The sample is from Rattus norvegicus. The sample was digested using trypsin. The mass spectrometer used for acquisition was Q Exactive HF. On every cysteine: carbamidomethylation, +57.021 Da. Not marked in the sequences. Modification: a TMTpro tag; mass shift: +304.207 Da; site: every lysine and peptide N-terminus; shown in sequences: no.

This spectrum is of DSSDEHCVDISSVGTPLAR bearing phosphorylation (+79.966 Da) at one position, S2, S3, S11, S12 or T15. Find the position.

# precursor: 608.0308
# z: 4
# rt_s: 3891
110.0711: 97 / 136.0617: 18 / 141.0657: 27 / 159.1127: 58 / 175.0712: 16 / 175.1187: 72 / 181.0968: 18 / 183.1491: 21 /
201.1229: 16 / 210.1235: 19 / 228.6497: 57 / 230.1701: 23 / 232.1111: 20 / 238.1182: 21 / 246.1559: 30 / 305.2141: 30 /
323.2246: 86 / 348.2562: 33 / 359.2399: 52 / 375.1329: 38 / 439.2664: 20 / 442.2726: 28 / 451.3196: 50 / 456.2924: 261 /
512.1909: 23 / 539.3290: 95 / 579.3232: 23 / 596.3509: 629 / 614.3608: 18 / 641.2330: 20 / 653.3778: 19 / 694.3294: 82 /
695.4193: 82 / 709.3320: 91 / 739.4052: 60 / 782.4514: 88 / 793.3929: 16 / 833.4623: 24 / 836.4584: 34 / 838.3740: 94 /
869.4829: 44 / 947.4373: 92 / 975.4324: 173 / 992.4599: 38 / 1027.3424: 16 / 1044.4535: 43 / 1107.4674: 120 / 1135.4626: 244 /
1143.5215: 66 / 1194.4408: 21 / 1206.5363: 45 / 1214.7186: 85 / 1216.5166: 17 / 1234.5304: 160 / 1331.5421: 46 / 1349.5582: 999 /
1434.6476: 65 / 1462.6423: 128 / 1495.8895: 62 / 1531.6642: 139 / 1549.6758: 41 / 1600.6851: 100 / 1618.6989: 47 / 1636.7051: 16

The modification is placed on T15, which gives DSSDEHCVDISSVGT(+79.97)PLAR. The observation of y6 at 694.3294, y7 at 793.3929 and b12 at 1636.7051 is consistent with T15 and inconsistent with S12. y6 at 694.3294, b11 at 1549.6758 and b12 at 1636.7051 can be explained by T15 but not by S11. The ions b6 at 975.4324, b7 at 1135.4626 and b9 at 1349.5582 fit T15 and not S3.

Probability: 99%
Fragment ions:
imm H	110.0711
internal SS	175.0712
y1	175.1187
internal IS	201.1229
y4^2+	228.6497
y2	246.1559
whole tag	305.2141
y3	359.2399
internal CVD	375.1329
y4-NH3	439.2664
y4	456.2924
internal HCVD	512.1909
y5-H3PO4	539.3290
y6-H3PO4	596.3509
y6	694.3294
y7-H3PO4	695.4193
b4	709.3320
y8-H3PO4	782.4514
y7	793.3929
b5	838.3740
y9-H3PO4	869.4829
a6	947.4373
b6	975.4324
a7	1107.4674
b7	1135.4626
a8	1206.5363
b8-H2O	1216.5166
b8	1234.5304
b9-H2O	1331.5421
b9	1349.5582
a10	1434.6476
b10	1462.6423
b11-H2O	1531.6642
b11	1549.6758
b12-H2O	1618.6989
b12	1636.7051